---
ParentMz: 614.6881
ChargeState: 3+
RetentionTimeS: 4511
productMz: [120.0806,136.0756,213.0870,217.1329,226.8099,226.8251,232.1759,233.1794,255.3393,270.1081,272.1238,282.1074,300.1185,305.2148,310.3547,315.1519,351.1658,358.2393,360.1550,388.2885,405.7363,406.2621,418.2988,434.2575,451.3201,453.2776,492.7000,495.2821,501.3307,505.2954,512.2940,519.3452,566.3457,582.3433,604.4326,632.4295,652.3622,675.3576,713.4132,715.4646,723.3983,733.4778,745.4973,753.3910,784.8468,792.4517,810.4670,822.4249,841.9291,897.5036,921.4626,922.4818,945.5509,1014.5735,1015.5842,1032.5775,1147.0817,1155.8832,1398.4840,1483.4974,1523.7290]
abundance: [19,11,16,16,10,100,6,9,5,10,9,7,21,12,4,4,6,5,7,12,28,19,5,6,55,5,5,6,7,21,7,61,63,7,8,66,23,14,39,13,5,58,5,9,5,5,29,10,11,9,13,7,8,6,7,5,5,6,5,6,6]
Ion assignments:
451.3201: y1
566.3457: y2
713.4132: y3
810.4670: y4
405.7363: y4²⁺
897.5036: y5
406.2621: b1
519.3452: b2
632.4295: b3
733.4778: b4
945.5509: b6
1032.5775: b7
792.4517: y4-H2O
501.3307: b2-H2O
715.4646: b4-H2O
1014.5735: b7-H2O
604.4326: a3
213.0870: internal PD
282.1074: internal PDS-H2O
300.1185: internal PDS
360.1550: internal PFD
120.0806: immonium F
305.2148: tag ion
1015.5842: b7-H2O isotope
Assignment: [+304.2071]-TLITPDSPFDK[+304.2071] 0.99
Modifications: a TMTpro tag on the N-terminus and a TMTpro tag on K11; Monoisotopic mass: 1841.0432 Da; Precursor mass error: -0.4 ppm; Intensity explained: 59%; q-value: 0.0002; Order taken from the database: P5-D6
Probably co-isolated: [+304.2071]-EAFPGDVFYLHSR/3 at m/z 614.65, with b2 505.2954, y4 512.2940, b3 652.3622, y5 675.3576, y6 822.4249, b6 921.4626

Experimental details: The digesting enzyme was trypsin. Instrument of acquisition: Orbitrap Fusion Lumos.